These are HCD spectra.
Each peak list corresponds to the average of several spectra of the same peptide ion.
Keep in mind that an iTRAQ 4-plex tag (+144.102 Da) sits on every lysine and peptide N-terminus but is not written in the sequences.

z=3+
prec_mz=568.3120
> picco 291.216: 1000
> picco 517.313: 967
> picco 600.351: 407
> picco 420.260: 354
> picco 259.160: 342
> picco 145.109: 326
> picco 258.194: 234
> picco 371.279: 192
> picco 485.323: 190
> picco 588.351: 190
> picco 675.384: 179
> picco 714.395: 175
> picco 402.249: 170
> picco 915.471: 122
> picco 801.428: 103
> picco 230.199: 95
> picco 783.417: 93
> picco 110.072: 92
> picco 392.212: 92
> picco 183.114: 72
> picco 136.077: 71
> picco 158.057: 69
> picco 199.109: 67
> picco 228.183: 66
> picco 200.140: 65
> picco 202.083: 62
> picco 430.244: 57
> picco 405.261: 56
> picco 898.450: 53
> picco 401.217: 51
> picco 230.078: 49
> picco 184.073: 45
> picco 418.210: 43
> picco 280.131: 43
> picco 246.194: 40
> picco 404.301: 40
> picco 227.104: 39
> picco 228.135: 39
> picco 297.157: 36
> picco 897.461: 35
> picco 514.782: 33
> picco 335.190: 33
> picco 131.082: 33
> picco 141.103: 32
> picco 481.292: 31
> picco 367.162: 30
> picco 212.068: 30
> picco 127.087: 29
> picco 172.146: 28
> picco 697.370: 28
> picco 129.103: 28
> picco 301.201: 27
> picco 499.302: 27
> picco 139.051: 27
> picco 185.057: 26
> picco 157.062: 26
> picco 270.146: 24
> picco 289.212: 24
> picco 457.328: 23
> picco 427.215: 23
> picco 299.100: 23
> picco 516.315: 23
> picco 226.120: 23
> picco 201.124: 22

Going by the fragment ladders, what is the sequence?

Converting the precursor at m/z 568.3120 (3+) to neutral mass gives 1701.914 Da.

We read the y series from the C-terminus, starting from water plus a proton (19.018):
y1 291.216: +272.198 = K(+144.10)
y2 420.260: +129.044 = E
y3 517.313: +97.053 = P
y4 588.351: +71.038 = A
y5 675.384: +87.033 = S
The gap from the last y ion to the whole peptide (MH+) is 1027.54, which corresponds to an open gap

From the N-terminus, the b series, with one proton (1.007) as its origin:
b1 258.194: +257.187 = L/I with the terminal +144.10
b2 371.279: +113.085 = L/I
b3 485.323: +114.044 = N
b4 600.351: +115.028 = D
b5 714.395: +114.044 = N
b6 801.428: +87.033 = S
b7 915.471: +114.043 = N

Joining the ladders at b 915.471 and y 675.384: 113.07 = L/I

The peptide comes out as IINDNSNLSAPEK, calculated mass 1701.914 Da. Telling L from I takes more than these masses.

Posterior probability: 0.99
Annotation:
m/z 291.216: y1
m/z 420.260: y2
m/z 517.313: y3
m/z 259.160: y3²⁺
m/z 588.351: y4
m/z 675.384: y5
m/z 258.194: b1
m/z 371.279: b2
m/z 485.323: b3
m/z 600.351: b4
m/z 714.395: b5
m/z 801.428: b6
m/z 915.471: b7
m/z 402.249: y2-H2O
m/z 499.302: y3-H2O
m/z 697.370: b5-NH3
m/z 783.417: b6-H2O
m/z 897.461: b7-H2O
m/z 898.450: b7-NH3
m/z 230.199: a1
m/z 457.328: a3
m/z 183.114: LS-H2O internal
m/z 184.073: NS-H2O internal
m/z 199.109: PE-CO internal
m/z 200.140: IN-CO internal
m/z 201.124: LS internal
m/z 202.083: NS internal
m/z 227.104: PE internal
m/z 228.135: IN internal
m/z 230.078: ND internal
m/z 145.109: whole tag